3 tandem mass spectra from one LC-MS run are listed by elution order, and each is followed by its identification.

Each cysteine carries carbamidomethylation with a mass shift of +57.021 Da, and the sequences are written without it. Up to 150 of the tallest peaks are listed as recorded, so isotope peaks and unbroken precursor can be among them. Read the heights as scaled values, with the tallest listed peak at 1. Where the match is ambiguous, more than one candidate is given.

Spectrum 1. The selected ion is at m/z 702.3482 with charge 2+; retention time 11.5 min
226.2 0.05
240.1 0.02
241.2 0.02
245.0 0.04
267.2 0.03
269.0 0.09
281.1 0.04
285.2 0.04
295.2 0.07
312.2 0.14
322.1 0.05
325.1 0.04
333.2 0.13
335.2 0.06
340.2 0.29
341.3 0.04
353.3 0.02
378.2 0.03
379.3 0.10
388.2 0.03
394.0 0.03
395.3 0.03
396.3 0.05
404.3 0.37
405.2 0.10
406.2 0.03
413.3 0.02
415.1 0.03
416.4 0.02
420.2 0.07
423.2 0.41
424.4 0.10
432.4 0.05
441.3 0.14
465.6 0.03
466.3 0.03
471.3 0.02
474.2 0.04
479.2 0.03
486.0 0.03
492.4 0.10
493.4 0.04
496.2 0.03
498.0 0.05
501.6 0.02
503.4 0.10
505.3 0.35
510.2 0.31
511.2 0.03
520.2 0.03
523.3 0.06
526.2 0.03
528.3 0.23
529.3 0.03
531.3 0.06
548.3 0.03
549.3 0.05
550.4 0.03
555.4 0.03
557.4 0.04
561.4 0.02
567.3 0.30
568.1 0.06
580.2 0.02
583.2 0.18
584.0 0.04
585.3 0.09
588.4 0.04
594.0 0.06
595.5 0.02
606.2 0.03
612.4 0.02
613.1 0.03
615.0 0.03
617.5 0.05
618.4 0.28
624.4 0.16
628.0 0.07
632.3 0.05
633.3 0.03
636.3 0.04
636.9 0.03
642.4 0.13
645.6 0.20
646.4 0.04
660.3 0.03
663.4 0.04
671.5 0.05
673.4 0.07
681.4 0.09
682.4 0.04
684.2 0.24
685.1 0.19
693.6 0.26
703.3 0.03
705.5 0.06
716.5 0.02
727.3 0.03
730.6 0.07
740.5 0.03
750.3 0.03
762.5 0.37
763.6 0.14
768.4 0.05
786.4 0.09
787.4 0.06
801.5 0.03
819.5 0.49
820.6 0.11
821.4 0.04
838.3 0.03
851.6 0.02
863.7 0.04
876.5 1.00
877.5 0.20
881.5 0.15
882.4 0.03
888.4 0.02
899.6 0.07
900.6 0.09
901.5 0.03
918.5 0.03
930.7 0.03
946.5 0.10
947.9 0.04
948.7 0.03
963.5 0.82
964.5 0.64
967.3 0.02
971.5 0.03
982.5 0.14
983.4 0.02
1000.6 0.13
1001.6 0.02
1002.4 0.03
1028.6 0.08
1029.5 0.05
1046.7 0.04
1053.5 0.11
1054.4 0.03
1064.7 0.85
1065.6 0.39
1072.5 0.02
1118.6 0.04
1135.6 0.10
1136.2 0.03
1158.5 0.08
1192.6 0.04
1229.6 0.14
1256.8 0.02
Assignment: GGPGATSGGGSLTASAR (near certain)
Fragment matches: 876.5 is y10; 1064.7 is y12; 963.5 is y11; 964.5 is y11 isotope; 819.5 is y9; 423.2 is b6-H2O; 1065.6 is y12 isotope; 404.3 is y4; 762.5 is y8; 505.3 is y5; 567.3 is b8-H2O; 340.2 is b5; 618.4 is y6; 693.6 is precursor-H2O++; 528.3 is b7; 645.6 is y15++; 877.5 is y10 isotope; 624.4 is b9-H2O; 881.5 is b12-H2O; 982.5 is b13-H2O; 1229.6 is b16; 441.3 is b6; 763.6 is y8 isotope; 312.2 is a5; 333.2 is y3; 642.4 is b9; 1000.6 is b13; 1053.5 is b14-H2O; 820.6 is y9 isotope; 946.5 is y11-NH3; 424.4 is b6-H2O isotope; 405.2 is y4 isotope; 1135.6 is y13; 786.4 is b11; 585.3 is b8; 681.4 is b10-H2O; 269.0 is b4; 1158.5 is b15; 899.6 is b12; 705.5 is y7; 568.1 is b8-H2O isotope; 787.4 is b11 isotope; 768.4 is b11-H2O; 1192.6 is y14; 1118.6 is y13-NH3; 682.4 is b10-H2O isotope; 882.4 is b12-H2O isotope; 529.3 is b7 isotope; 801.5 is y9-H2O; 1054.4 is b14-H2O isotope; 413.3 is a6; 1001.6 is b13 isotope; 241.2 is a4; 983.4 is b13-H2O isotope

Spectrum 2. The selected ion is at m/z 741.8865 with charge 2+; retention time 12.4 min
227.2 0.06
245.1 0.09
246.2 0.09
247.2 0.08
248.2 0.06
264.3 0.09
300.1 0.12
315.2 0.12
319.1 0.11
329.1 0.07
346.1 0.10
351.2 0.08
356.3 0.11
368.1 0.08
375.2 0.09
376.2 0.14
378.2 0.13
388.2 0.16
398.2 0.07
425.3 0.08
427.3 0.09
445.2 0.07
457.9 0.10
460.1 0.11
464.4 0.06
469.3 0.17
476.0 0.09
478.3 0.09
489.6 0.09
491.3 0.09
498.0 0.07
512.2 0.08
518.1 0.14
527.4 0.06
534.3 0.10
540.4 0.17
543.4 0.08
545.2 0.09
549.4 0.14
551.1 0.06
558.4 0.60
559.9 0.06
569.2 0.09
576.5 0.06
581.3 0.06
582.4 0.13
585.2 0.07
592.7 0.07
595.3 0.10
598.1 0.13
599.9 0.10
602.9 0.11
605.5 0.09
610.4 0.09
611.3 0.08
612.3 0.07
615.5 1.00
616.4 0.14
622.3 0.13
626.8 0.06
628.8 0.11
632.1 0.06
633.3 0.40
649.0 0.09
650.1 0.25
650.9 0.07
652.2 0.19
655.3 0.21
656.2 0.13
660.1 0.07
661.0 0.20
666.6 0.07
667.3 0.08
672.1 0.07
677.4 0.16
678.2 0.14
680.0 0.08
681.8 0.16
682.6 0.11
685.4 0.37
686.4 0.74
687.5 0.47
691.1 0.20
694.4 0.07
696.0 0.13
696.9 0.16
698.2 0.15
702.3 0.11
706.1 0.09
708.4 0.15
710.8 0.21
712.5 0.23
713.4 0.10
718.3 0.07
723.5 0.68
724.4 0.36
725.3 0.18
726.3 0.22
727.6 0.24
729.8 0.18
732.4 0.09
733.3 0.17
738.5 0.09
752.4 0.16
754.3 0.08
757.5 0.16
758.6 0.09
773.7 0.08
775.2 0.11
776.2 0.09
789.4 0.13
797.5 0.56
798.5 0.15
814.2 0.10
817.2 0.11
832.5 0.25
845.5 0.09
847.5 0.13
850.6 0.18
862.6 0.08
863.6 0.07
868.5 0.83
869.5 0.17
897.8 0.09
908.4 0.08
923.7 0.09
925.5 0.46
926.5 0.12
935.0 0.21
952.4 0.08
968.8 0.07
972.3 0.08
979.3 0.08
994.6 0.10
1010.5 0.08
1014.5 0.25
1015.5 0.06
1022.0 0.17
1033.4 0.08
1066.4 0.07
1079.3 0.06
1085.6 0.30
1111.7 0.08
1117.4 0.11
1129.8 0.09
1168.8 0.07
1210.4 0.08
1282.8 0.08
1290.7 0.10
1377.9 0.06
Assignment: LAAAAAADAAAGPSGAAR (near certain)
Fragment matches: 615.5 is y7; 868.5 is b11; 686.4 is y8; 558.4 is y6; 797.5 is b10; 925.5 is b12; 685.4 is y17++; 1085.6 is y13; 650.1 is y16++; 1014.5 is y12; 655.3 is b8; 540.4 is b7; 469.3 is b6; 869.5 is b11 isotope; 757.5 is y9; 708.4 is b9-H2O; 798.5 is b10 isotope; 616.4 is y7 isotope; 356.3 is y4-H2O; 1290.7 is b17-H2O; 758.6 is y9 isotope; 246.2 is y2; 543.4 is y13++; 398.2 is b5; 1015.5 is y12 isotope

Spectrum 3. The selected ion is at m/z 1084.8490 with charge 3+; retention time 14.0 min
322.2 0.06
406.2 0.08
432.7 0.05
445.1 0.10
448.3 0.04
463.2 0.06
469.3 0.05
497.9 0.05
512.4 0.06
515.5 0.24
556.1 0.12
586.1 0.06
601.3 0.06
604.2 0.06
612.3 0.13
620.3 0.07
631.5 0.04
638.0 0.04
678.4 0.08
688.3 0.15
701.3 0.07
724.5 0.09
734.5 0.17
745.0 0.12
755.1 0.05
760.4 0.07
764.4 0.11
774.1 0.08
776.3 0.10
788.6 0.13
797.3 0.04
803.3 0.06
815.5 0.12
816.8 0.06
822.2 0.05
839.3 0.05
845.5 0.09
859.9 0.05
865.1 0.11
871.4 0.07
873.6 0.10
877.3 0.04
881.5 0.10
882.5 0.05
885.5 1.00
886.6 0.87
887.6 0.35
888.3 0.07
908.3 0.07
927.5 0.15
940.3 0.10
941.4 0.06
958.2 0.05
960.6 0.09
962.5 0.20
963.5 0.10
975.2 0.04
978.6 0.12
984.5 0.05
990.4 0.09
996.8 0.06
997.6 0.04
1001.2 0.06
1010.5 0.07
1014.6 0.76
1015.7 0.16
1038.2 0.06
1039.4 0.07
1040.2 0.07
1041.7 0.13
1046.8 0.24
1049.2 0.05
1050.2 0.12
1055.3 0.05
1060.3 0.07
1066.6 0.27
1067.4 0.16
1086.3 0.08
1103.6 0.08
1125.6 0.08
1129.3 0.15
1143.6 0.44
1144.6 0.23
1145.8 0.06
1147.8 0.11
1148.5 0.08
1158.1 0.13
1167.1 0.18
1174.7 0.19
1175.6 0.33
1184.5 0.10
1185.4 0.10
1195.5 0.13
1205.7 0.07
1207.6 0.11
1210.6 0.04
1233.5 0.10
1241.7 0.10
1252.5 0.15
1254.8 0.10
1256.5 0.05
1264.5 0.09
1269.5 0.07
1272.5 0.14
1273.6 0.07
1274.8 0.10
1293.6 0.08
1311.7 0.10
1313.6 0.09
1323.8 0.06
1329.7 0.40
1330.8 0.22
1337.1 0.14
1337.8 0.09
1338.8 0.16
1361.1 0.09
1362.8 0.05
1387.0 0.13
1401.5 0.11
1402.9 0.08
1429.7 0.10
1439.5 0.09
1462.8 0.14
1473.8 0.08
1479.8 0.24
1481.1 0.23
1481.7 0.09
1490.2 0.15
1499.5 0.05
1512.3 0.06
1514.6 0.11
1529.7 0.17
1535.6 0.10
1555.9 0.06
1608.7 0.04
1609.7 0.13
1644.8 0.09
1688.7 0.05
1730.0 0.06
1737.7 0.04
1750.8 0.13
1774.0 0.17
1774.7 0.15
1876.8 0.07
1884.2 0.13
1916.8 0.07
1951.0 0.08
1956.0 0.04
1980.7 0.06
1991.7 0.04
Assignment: RALAASSSAGSGSAYAAEDEAGEEEPSSVAAVVR (near certain)
Fragment matches: 885.5 is y9; 1014.6 is y10; 1143.6 is y11; 1329.7 is y13; 1175.6 is b25-H2O++; 1066.6 is y21-H2O++; 1479.8 is b17; 1046.8 is b23-H2O++; 515.5 is y5; 1144.6 is y11 isotope; 1330.8 is y13 isotope; 962.5 is b21++; 1174.7 is b14; 1529.7 is y15; 1774.0 is y17; 1015.7 is y10 isotope; 1490.2 is b32++; 788.6 is y8; 815.5 is b9; 1147.8 is y23++; 1184.5 is b25++; 1644.8 is y16; 1337.8 is b15; 1103.6 is b13; 1125.6 is y11-H2O; 1608.7 is b18

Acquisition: The sample originates from Chlamydomonas reinhardtii. The sample: material: cells; extract: FLAG co-immunoprecipitate of CrCO–Venus–3xFLAG, in-gel digest. Digestion protease: trypsin. Spectra from LTQ Orbitrap, fragmentation method CID. Fragment tolerance: 0.5 m/z.